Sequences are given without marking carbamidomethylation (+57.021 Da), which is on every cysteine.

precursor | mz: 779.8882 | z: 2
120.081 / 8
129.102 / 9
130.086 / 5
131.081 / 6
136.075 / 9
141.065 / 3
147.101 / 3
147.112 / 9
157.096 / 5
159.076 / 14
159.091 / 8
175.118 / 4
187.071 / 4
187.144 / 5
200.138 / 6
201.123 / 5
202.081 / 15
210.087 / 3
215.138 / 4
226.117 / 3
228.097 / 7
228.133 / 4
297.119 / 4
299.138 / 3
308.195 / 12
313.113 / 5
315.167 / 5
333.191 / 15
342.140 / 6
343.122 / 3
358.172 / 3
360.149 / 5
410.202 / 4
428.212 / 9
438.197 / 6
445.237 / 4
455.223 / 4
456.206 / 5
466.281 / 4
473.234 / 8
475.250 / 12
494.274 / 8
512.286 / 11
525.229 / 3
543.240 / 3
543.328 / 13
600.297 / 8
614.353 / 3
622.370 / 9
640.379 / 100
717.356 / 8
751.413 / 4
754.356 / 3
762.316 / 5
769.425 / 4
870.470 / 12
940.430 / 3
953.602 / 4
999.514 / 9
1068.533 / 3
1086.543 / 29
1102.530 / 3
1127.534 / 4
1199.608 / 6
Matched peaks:
mz,ion
147.112,y1
333.191,y2
543.328,y4
640.379,y5
769.425,y6
870.470,y7
999.514,y8
1086.543,y9
159.076,b2
360.149,b4
473.234,b5
129.102,y1-H2O
130.086,y1-NH3
751.413,y6-H2O
1068.533,y9-H2O
141.065,b2-H2O
228.097,b3-H2O
342.140,b4-H2O
343.122,b4-NH3
455.223,b5-H2O
456.206,b5-NH3
543.240,b6-NH3
131.081,a2
445.237,a5
200.138,int NL-CO
201.123,int LS
202.081,int SN
228.133,int NL
308.195,int PPL
315.167,int SNL
494.274,int PPLW
159.091,imm(W)
Best hit: GTSNLSETEPPLWK [secure]
Modifications: none; Monoisotopic mass: 1557.7675 Da; Mass error: -3.6 ppm; Matched intensity: 67%; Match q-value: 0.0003; Source protein: Protein LEG1 homolog (LEG1, Q6P5S2); Position in protein: 21-34; Measured neutral mass: 1557.762 Da; Peptide ends: one end was not made by the enzyme

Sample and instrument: Species in the dataset: Mycobacterium tuberculosis and Homo sapiens. The sample: extract: FASP tryptic digest. Protease: trypsin. Instrument: Q Exactive, HCD.